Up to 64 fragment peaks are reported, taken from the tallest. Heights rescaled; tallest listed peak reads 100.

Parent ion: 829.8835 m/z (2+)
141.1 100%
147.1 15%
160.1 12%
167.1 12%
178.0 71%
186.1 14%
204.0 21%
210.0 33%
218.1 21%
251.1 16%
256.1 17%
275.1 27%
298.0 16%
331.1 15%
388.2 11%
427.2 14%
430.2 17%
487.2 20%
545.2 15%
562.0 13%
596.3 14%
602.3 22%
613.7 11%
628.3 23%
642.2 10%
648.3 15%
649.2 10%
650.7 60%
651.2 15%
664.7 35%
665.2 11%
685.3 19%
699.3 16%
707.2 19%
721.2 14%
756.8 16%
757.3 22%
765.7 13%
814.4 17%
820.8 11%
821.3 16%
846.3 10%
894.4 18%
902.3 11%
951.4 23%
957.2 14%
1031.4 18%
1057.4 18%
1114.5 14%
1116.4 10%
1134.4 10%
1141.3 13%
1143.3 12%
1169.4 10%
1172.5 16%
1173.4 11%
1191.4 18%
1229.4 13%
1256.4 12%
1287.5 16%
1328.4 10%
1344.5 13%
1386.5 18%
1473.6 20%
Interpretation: [Carbamidomethyl]-KSVDDYHEC[Carbamidomethyl]HLAK (likely); alternatively K[Carbamidomethyl]SVDDYHEC[Carbamidomethyl]HLAK (unlikely)
Observed mass: 1657.752 Da
Labelled peaks (best match):
ion	m/z
b10(2+)	664.7
y5	628.3
y6	757.3
b5	602.3
y2	218.1
b4	487.2
y12	1473.6
y8	1057.4
y7	894.4
b9	1191.4
y11	1386.5
b8	1031.4
b2-17	256.1
y10	1287.5
b12(2+)	756.8
y9	1172.5
y1	147.1
y3	331.1
b1	186.1
b11(2+)	721.2
precursor-18(2+)	820.8
b7	902.3
b10	1328.4

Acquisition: The proteins underwent trypsin digestion. Fragmentation = HCD. Low-resolution MS/MS; allow 0.5 m/z on fragment masses.